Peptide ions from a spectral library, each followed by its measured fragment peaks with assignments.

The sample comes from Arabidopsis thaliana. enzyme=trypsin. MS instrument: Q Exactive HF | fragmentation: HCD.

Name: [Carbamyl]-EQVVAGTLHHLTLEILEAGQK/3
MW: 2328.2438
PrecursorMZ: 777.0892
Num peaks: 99
171.115 2
173.056 50 b(1)
182.129 4
183.113 9
186.087 3 internal GQ
187.145 8 internal TL-CO
190.082 10
200.140 12 internal QV-CO
215.139 8 internal TL
223.156 3 internal LH-CO
228.135 8 internal QV
230.114 8 internal AGT
233.851 2
240.098 22 internal EAG-H2O
243.135 10 internal LE
251.152 9 internal LH
257.126 3 internal AGQ
257.160 4 y(2)-H2O
258.108 16 internal EAG
258.145 10 y(2)-NH3
266.077 4
273.118 7 a(2)
275.127 10 internal HH
283.105 3 b(2)-H2O
284.089 10 b(2)-NH3
297.159 2
301.115 100 b(2)
302.154 10
311.172 3
322.147 2
329.182 3 internal VAGT
332.194 21 y(3)
339.168 5
357.180 2
370.199 3
372.190 5 a(3)
381.222 2
383.158 8 b(3)-NH3
386.205 4 y(4)-NH3
388.208 3 internal LHH
400.182 47 b(3)
403.231 35 y(4)
410.238 2
452.262 3
457.265 3 internal LTLE
480.258 11
499.249 5 b(4)
514.265 2 y(5)-H2O
532.271 12 y(5)
537.288 4
537.791 4
551.337 2
579.325 8
586.824 9
589.323 9
593.836 4
594.330 5
617.316 9
643.368 4
645.354 22 y(6)
676.376 3 y(12)^2
678.391 2
702.401 2
707.412 3
716.381 5
730.401 4
735.902 3 y(13)-H2O^2
744.910 4 y(13)^2
758.437 11 y(7)
801.456 2 y(14)^2
829.471 4
843.382 2
844.467 4
880.494 4 y(16)^2
887.491 9 y(8)
916.012 12 y(17)^2
930.505 3
945.531 3
949.531 3
957.537 5
965.546 8 y(18)^2
966.043 11 y(18)^2 M+1
1000.568 10 y(9)
1002.544 4
1015.066 2 y(19)^2
1073.571 4
1077.583 4
1084.564 3
1101.621 24 y(10)
1172.645 13
1186.663 4
1214.703 25 y(11)
1285.709 4
1351.766 30 y(12)
1399.818 3
1429.791 3
1488.826 5 y(13)
1498.925 3
1527.875 4
ID confidence: 0.90

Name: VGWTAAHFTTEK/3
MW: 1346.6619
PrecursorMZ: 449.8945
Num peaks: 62
96.954 3
102.055 2 immonium E
110.072 18 immonium H
120.081 4 immonium F
129.103 100 a(2)
130.066 27 y(2)-NH3^2
130.086 13 y(1)-NH3
132.081 27
135.362 2
139.653 2
145.097 7 internal TA-CO
147.113 16 y(1)
157.098 8 b(2)
158.094 2
159.092 39 immonium W
165.746 2
170.061 3
173.092 7 internal TA
173.127 3
175.119 3
181.570 2
183.113 2
187.087 10
199.087 3
200.139 23
209.103 9 internal AH
216.113 21 internal GW-CO
228.135 10
244.108 16 internal GW
255.146 13
258.144 3 y(2)-H2O
266.154 2
272.174 2
275.592 2
280.140 5 internal AAH
285.134 8 internal HF
302.174 10
328.800 2
356.170 2 internal AHF
377.203 2 y(3)
381.188 4 internal TAAH
381.690 6 y(6)^2
417.214 2 y(7)^2
472.288 11
478.248 10 y(4)
500.259 3
522.243 3
528.254 5
571.355 9
625.322 15 y(5)
628.380 2
672.406 42
687.045 2
725.429 9
743.443 18
762.373 4 y(6)
833.414 9 y(7)
904.453 10 y(8)
905.440 2
920.579 2
1005.501 8 y(9)
1137.323 2
ID confidence: 0.99

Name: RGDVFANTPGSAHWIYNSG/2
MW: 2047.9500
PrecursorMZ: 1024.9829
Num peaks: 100
155.082 2 internal PG
159.092 20 immonium W
163.072 1 y(2)
175.120 2
181.109 5 internal AH-CO
195.452 1
204.135 2
209.105 3 internal AH
224.103 5 internal PGS-H2O
242.115 2 internal PGS
255.150 2
272.175 8 internal WI-CO
277.116 1 y(3)
278.114 8 internal YN
290.161 2
295.141 6 internal NTP-H2O
296.150 8 internal HW-CO
300.169 5 internal WI
302.162 5
313.152 2 internal NTP
324.144 10 internal HW
329.157 16 b(3)
348.191 1
395.181 2 internal AHW
401.219 5
408.223 6
419.228 8
422.217 9
428.229 6 b(4)
431.217 2
434.231 1
437.231 2 internal HWI
450.210 6 internal PGSAH
507.293 5
518.298 2
534.252 2
547.293 2
551.771 2 b(11)^2
575.298 6 b(5)
578.281 5 b(12)-H2O^2
587.956 1
608.294 2
618.333 2 a(6)
632.813 3
633.306 5
636.290 6 y(12)-H2O^2
641.818 37
646.334 6 b(6)
646.812 5 b(13)-H2O^2
647.306 6 b(13)-NH3^2
647.796 1
655.816 70 b(13)^2
670.322 2
684.326 8
718.430 6
718.929 8
726.347 6
726.862 5
734.858 22
740.353 2 b(14)-NH3^2
748.853 24 b(14)^2
760.377 13 b(7)
782.397 2
791.392 5
805.398 12 b(15)^2
816.398 5
817.394 8
833.426 19 a(8)
843.409 5 b(8)-H2O
859.380 2 y(7)-NH3
861.422 35 b(8)
876.414 1 y(7)
887.438 1
987.514 1
1015.496 5 b(10)
1057.510 1
1074.530 7 a(11)
1084.517 6 b(11)-H2O
1102.530 18 b(11)
1103.515 3
1110.520 2
1112.524 1
1127.546 2
1128.548 2
1138.517 2
1145.572 43 a(12)
1155.552 6 b(12)-H2O
1156.539 7 b(12)-NH3
1173.565 100 b(12)
1173.870 3
1188.536 2 y(11)
1190.580 3
1265.610 4
1282.624 18 a(13)
1293.597 4 b(13)-NH3
1310.629 31 b(13)
1311.616 11
1468.699 7
1496.700 2 b(14)
1581.764 2
ID confidence: 0.99

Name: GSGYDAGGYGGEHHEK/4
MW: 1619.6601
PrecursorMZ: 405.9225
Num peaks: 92
115.050 2 internal GG
116.071 1
117.066 3 a(2)
119.049 2
120.081 1
127.050 2 b(2)-H2O
127.087 2
129.066 2 internal AG
129.103 14 y(1)-H2O
130.087 8 y(1)-NH3
130.096 1
136.076 100 immonium Y
136.086 1
139.050 1
141.066 2
141.103 4
143.118 5
145.061 5 b(2)
147.044 1
147.112 5 y(1)
148.076 1
155.081 2
157.135 1
158.092 2
159.077 4 internal DA-CO
167.093 1
169.097 1
175.119 9
183.077 2
184.072 2 b(3)-H2O
186.124 5
187.071 1 internal DA
193.063 1
193.097 30 internal GY-CO
195.390 1
197.108 2
197.129 18
198.089 1
221.093 7 internal GY
225.098 6
246.156 5
247.105 1
249.098 1 internal EH-H2O
249.159 2
258.146 6 y(2)-H2O
267.111 8 internal EH
270.123 1
274.186 2
275.125 3 internal HH
275.642 1 y(4)^2
276.107 1
279.097 2 internal YD
282.118 1
302.155 1
302.191 1
319.141 3
324.132 2 internal GEH
336.119 5 internal GYD
337.152 2
344.212 1
368.674 1 y(6)^2
381.154 4 internal GGEH
383.203 5
386.157 1
388.180 1 y(7)-H2O^2
397.183 11 y(7)^2
404.162 2
413.213 8 y(3)
423.153 1 internal SGYD
462.163 5 b(5)-H2O
468.268 2
478.715 2 y(8)^2
480.174 2 b(5)
490.216 2
502.271 2
507.227 1 y(9)^2
518.207 4
535.732 1 y(10)^2
550.274 2 y(4)
590.231 1
615.358 12
625.342 2
647.239 3 b(8)-H2O
648.317 4
665.261 2 b(8)
726.387 1
736.339 2 y(6)
767.319 1
775.350 1 y(7)-H2O
793.359 12 y(7)
1049.855 1
1192.754 1
ID confidence: 0.99

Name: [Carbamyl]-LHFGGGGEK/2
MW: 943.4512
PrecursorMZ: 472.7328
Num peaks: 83
70.066 7
72.081 10
72.366 1
74.061 1
83.061 1
84.045 8 immonium E-H2O
84.081 32 immonium K-NH3
86.060 1
86.097 40 immonium L/I
87.056 3 internal GG-CO
101.071 3
101.108 1 immonium K
102.055 9 immonium E
110.072 100 immonium H
115.050 1 internal GG
115.087 1
120.081 10 immonium F
129.103 40 a(1)
130.087 24 y(1)-NH3
136.076 2
138.066 3
143.118 3
147.113 22 y(1)
166.062 12
167.093 1
171.113 4
172.071 4 internal GGG
173.129 4
175.119 3
178.134 3
186.124 3
187.071 4 internal GE
195.089 1
198.087 1
199.071 1
201.123 3
204.134 1
207.161 3
216.098 3
223.156 14
229.093 3 internal GGGG
234.123 7
240.134 4
244.093 4 internal GGE
249.135 7
251.151 20
257.140 10 internal HF-CO
260.196 1
266.161 3 a(2)
276.155 3 y(2)
277.130 7
283.105 1
285.133 9 internal HF
291.168 1
294.156 21 b(2)
302.136 3
302.181 4
324.144 2
330.143 1
333.177 5 y(3)
340.129 3
348.165 1
358.137 3
385.684 1 y(8)-H2O^2
390.195 5 y(4)
394.688 18 y(8)^2
398.219 3
412.249 1
433.713 1
441.223 1 b(3)
447.222 8 y(5)
460.183 1
477.209 4
486.230 3 y(6)-H2O
504.242 27 y(6)
505.210 1
513.221 3
561.329 1
569.292 1
614.266 1
633.300 4 y(7)-H2O
642.261 4
651.311 39 y(7)
ID confidence: 0.85